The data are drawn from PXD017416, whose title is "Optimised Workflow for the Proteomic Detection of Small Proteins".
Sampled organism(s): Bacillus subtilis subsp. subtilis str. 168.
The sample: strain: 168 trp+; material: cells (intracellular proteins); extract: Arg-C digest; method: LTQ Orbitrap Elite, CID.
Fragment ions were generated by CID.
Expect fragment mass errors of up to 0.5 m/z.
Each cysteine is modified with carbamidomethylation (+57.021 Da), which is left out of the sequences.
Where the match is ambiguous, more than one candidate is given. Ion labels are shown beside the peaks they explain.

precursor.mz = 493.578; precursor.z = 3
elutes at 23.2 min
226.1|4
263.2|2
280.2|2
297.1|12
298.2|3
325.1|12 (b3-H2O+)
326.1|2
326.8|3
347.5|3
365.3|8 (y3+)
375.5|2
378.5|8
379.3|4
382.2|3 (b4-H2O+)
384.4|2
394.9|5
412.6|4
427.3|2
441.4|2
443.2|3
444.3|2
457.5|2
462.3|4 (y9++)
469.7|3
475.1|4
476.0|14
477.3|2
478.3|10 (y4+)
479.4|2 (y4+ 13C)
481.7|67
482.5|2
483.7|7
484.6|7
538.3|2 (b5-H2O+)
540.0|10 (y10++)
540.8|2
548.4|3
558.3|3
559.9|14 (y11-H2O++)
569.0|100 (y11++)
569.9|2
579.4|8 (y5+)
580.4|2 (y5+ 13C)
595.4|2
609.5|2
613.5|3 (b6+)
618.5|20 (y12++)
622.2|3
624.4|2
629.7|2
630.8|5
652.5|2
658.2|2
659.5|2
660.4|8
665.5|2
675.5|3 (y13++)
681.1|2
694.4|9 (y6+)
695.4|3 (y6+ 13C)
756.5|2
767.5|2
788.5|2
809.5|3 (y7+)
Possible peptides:
1. ENVGRGGDDTLFAK | 0.99
Modifications: none
Molecular formula: C62H99N19O23
Matched intensity: 49%
Bonds covered: 11 of 13
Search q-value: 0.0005
Precursor neutral mass: 1477.712 Da
Cleavage: one end was not made by the enzyme
Residues whose order the peaks leave open: F12-K14